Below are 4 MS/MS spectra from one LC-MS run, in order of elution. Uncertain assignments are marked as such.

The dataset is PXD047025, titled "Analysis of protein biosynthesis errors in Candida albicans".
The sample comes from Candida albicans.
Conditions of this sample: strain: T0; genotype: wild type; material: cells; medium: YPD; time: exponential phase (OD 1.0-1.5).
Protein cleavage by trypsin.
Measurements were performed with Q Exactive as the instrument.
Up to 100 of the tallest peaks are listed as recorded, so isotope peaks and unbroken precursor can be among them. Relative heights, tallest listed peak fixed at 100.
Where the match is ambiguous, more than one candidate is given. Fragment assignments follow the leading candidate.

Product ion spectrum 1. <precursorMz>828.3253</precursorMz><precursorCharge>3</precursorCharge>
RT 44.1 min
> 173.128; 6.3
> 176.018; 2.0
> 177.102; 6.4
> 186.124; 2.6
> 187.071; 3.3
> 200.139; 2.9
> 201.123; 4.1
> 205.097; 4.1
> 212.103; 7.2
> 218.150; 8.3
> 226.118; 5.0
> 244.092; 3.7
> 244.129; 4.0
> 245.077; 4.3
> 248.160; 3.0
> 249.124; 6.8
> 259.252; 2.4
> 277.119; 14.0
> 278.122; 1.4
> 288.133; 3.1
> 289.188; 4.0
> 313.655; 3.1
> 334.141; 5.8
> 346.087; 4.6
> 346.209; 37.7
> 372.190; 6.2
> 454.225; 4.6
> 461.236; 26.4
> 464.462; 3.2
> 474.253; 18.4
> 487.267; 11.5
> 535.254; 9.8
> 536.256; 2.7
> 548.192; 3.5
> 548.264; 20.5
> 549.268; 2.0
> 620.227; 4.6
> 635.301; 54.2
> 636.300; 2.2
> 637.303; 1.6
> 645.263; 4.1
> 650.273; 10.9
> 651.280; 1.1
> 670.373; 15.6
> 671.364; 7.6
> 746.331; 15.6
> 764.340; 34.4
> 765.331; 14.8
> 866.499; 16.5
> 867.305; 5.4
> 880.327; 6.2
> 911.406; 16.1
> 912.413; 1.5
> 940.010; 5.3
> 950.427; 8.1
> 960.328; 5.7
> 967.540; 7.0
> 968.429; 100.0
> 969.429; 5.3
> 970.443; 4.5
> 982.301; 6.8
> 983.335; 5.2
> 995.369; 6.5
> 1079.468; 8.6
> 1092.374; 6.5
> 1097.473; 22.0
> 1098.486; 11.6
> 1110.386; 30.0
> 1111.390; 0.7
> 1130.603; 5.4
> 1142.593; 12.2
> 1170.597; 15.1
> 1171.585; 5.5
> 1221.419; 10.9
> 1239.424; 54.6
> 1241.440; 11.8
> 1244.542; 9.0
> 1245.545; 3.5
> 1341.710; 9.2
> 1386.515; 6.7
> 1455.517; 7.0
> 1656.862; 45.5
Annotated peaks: y2 +AK at 218.150 | y3 +A at 289.188 | y4 +G at 346.209 | y5 +N(+0.98) at 461.236 | y6 +S at 548.264 | y7 +S at 635.301 | y8 +E at 764.340 | y9 +F at 911.406 | y10 +G at 968.429 | y11 +E at 1097.473 | y12 +F at 1244.542 | b3 +GAD at 244.092 | b4 +K at 372.190 | b5 +Y at 535.254 | b6 +D at 650.273 | b8 +DD at 880.327 | b9 +D at 995.369 | b10 +D at 1110.386 | b11 +E at 1239.424 | b11++ at 620.227 | b12 +F at 1386.515 | y2-H2O at 200.139 | y2-NH3 at 201.123 | y8-H2O at 746.331 | y10-H2O at 950.427 | y11-H2O at 1079.468 | b10-H2O at 1092.374 | b11-H2O at 1221.419 | internal GF-CO at 177.102 | internal AD at 187.071 | internal GF at 205.097 | internal DK at 244.129 | internal DE at 245.077 | internal EF-CO at 249.124 | internal EF at 277.119 | internal FEG at 334.141 | internal DDD at 346.087 | internal EF isotope at 278.122 | b5 isotope at 536.256 | y6 isotope at 549.268 | y7 isotope at 636.300 | y7 2nd isotope at 637.303 | b6 isotope at 651.280 | y9 isotope at 912.413 | y10 isotope at 969.429 | y11 isotope at 1098.486 | b10 isotope at 1111.390 | y12 isotope at 1245.545
Sequences that fit: {"GADKYDDDDDEFEGFESSN(+0.98)GAAK": 0.99}
Theoretical neutral mass: 2481.9568 Da | Protein match: Clathrin light chain (CLC1, Q5AMQ2) | Protein positions: 76-98 | Order taken from the database: G1-D3, A22-K23

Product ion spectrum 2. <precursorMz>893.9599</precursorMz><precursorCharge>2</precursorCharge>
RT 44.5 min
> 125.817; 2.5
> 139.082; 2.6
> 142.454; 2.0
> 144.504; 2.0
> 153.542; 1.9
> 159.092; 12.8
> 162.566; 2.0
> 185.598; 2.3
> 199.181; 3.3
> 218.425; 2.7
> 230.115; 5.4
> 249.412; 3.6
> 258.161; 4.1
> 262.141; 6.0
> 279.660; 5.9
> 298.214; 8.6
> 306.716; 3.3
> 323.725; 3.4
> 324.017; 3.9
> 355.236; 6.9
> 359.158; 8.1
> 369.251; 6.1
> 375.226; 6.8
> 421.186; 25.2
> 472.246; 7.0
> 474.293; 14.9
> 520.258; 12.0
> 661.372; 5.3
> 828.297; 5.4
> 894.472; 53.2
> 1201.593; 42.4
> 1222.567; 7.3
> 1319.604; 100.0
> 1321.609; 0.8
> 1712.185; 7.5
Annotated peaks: y11 at 1201.593 | b2 +TQ at 230.115 | b3 +E at 359.158 | b4 +L at 472.246
Sequences that fit: {"TQELIPSAAGTLHYER selected as M+1": 0.50}

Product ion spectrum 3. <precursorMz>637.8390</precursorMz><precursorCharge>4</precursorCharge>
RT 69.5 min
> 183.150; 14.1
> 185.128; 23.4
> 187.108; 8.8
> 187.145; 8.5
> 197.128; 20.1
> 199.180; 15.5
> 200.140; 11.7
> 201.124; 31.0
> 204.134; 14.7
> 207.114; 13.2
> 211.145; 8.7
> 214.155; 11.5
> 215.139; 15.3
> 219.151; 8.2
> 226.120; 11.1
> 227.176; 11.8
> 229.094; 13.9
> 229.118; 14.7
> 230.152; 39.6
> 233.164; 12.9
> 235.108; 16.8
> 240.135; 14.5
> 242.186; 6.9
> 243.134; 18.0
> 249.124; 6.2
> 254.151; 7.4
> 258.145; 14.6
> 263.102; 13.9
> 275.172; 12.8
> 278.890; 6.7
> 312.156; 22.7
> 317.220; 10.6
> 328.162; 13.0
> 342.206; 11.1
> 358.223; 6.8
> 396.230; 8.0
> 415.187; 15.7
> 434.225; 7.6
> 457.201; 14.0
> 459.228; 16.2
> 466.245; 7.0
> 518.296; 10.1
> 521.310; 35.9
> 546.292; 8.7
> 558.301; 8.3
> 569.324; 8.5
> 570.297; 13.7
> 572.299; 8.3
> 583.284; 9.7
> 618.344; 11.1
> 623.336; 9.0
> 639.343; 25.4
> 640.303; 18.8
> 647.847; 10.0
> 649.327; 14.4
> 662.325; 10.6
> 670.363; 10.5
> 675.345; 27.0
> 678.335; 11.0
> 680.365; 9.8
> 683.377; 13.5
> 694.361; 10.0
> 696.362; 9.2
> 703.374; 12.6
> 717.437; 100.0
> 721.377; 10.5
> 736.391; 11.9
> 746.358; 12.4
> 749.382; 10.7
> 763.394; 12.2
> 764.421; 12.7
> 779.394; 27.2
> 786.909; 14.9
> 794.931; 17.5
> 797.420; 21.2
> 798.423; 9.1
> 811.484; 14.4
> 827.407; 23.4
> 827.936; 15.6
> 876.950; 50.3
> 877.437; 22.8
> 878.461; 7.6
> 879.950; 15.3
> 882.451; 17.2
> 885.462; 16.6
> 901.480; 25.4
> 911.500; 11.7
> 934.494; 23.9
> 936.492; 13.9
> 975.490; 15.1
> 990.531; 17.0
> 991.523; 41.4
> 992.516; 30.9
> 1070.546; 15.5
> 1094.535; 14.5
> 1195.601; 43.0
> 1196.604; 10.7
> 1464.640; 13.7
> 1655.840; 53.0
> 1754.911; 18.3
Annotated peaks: none
Sequences that fit: unknown

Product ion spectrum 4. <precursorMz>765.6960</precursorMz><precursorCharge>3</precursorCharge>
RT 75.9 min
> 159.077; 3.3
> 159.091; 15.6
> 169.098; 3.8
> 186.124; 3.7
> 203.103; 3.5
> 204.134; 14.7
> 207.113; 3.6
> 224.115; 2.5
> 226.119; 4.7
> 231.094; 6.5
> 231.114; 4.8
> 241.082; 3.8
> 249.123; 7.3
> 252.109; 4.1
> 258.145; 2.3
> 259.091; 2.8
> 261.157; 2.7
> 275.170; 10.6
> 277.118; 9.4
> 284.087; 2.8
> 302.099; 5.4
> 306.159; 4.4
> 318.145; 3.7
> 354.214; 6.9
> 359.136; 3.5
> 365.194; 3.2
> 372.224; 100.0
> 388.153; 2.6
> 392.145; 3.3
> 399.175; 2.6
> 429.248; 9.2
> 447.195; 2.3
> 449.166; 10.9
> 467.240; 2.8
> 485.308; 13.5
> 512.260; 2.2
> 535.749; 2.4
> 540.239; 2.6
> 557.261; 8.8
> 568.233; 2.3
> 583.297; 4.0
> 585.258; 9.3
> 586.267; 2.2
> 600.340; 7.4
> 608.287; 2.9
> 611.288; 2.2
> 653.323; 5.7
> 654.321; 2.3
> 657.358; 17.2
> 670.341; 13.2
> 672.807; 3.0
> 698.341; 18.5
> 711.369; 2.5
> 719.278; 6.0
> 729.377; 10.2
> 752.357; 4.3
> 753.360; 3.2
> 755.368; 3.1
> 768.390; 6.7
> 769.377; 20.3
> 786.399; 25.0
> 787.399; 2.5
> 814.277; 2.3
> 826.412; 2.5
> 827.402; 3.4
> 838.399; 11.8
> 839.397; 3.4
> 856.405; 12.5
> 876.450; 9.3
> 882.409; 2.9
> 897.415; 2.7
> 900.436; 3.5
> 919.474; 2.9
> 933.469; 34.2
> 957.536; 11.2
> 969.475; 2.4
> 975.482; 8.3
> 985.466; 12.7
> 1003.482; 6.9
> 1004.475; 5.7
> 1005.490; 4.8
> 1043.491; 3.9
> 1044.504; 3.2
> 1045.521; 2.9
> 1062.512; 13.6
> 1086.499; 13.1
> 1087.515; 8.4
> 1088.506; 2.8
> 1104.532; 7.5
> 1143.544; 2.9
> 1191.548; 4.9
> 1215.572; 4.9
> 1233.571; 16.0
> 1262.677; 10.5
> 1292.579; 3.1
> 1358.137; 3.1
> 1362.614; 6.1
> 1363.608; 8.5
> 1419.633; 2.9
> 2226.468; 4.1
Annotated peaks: y2 +GK at 204.134 | y3 +A at 275.170 | y4 +P at 372.224 | y5 +L at 485.308 | y6 +D(+57.02) at 657.358 | y7 +E at 786.399 | y8 +F at 933.469 | y8++ at 467.240 | y9 +E at 1062.512 | y10 +E at 1191.548 | b4 at 585.258 | b5 +I at 698.341 | b6 +A at 769.377 | b7 +S at 856.405 | b8 +F at 1003.482 | b9 +T at 1104.532 | b10 +E at 1233.571 | b11 +E at 1362.614 | y2-H2O at 186.124 | y3-NH3 at 258.145 | y4-H2O at 354.214 | y7-H2O at 768.390 | b4-NH3 at 568.233 | b6-NH3 at 752.357 | b7-H2O at 838.399 | b8-H2O at 985.466 | b10-H2O++ at 608.287 | b11-H2O++ at 672.807 | a2 at 306.159 | a4 at 557.261 | a5 at 670.341 | a8 at 975.482 | internal AS at 159.077 | internal PA at 169.098 | internal NH-CO at 224.115 | internal PAG at 226.119 | internal FT-H2O at 231.114 | internal EE-H2O at 241.082 | internal FT at 249.123 | internal NH at 252.109 | internal EE at 259.091 | internal EF at 277.118 | internal ED(+57.02)-H2O at 284.087 | internal ED(+57.02) at 302.099 | internal NHI at 365.194 | internal FNH at 399.175 | internal FED(+57.02) at 449.166 | internal FNHI at 512.260 | imm(W) at 159.091 | b4 isotope at 586.267 | b6-NH3 isotope at 753.360 | y7 isotope at 787.399 | b7-H2O isotope at 839.397 | b11 isotope at 1363.608
Sequences that fit: {"WFNHIASFTEEFED(+57.02)LPAGK": 0.45, "WFNHIASFTEEFE(+57.02)DLPAGK": 0.20, "WFNHIASFTEE(+57.02)FEDLPAGK": 0.05}